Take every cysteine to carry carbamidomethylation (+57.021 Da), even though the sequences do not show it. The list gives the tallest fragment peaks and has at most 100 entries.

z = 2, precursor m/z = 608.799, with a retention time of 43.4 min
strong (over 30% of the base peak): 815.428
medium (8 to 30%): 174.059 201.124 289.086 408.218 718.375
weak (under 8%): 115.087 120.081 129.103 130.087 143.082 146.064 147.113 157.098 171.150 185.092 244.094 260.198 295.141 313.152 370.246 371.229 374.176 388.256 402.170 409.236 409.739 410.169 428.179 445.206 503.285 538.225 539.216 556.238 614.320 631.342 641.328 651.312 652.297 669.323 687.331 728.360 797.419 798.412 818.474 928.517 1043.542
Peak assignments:
129.103: y1-H2O
130.087: y1-NH3
146.064: a1
147.113: y1
157.098: int PS-CO
174.059: b1
185.092: int PS
244.094: int QD
260.198: y2
289.086: b2
295.141: int PSQ-H2O
313.152: int PSQ
370.246: y3-H2O
371.229: y3-NH3
374.176: a3
388.256: y3
402.170: b3
408.218: y7++
428.179: int PSQD
503.285: y4
556.238: int PSQDQ
614.320: y5-NH3
631.342: y5
669.323: int PSQDQL
718.375: y6
797.419: y7-H2O
815.428: y7
928.517: y8
1043.542: y9
Ranking: {"(ac)-MDIPSQDQLK": "99%"}
Explained intensity: 84%; Cleavages seen: 9 of 9; Source protein: Protein Mdm4 (MDM4, O15151); Residues: 128-137; Protein's organism: Homo sapiens

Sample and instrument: Sample origin: Homo sapiens. Peptide fragmentation: HCD.